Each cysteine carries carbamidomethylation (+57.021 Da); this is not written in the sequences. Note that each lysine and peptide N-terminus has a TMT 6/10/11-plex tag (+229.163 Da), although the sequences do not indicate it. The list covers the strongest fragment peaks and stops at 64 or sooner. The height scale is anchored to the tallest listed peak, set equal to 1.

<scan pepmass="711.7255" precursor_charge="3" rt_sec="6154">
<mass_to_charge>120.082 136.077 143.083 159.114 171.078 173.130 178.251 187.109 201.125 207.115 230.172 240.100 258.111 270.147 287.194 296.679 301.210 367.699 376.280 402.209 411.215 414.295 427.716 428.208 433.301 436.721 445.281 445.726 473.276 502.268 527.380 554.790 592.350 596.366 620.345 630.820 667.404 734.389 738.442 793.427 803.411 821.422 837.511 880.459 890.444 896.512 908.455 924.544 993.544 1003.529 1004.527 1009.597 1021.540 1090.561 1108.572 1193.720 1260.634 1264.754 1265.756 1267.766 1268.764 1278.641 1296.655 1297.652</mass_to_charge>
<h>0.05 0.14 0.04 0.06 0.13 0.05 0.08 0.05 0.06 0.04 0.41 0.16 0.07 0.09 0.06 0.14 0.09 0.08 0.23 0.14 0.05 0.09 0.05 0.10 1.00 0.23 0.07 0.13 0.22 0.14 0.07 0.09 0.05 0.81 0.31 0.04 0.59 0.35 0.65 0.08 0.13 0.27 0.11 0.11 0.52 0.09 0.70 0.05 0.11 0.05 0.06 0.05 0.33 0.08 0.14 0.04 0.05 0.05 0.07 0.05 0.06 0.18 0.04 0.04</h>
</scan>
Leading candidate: GWFNSSLSTSVAAYGK 0.99
Modifications: only the fixed ones
Monoisotopic mass: 2132.1308 Da
Taxon: Desulfitobacterium hafniense
Stretches of unproven order: none
Explained peaks: 120.082 is immonium F, 136.077 is immonium Y, 143.083 is int AA, 159.114 is int SV-CO, 173.130 is int SL-CO, 187.109 is int SV, 201.125 is int SL, 230.172 is whole tag, 287.194 is b1, 376.280 is y1, 433.301 is y2, 445.281 is a2, 473.276 is b2, 592.350 is a3, 596.366 is y3, 620.345 is b3, 667.404 is y4, 734.389 is b4, 738.442 is y5, 793.427 is a5, 803.411 is b5-H2O, 821.422 is b5, 837.511 is y6, 880.459 is a6, 890.444 is b6-H2O, 908.455 is b6, 924.544 is y7, 993.544 is a7, 1003.529 is b7-H2O, 1004.527 is b7-H2O iso1, 1021.540 is b7, 1090.561 is b8-H2O, 1108.572 is b8, 1278.641 is b10-H2O, 1296.655 is b10, 1297.652 is b10 iso1

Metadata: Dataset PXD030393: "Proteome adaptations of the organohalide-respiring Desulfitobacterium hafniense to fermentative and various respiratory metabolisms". The sample was taken from Desulfitobacterium hafniense DCB-2. Experimental condition: strain: DCB-2; material: cells; extract: OFF-Gel peptide fraction; fraction: 12. The protease used was trypsin. Acquisition details: instrument Orbitrap Fusion Lumos, fragmentation HCD.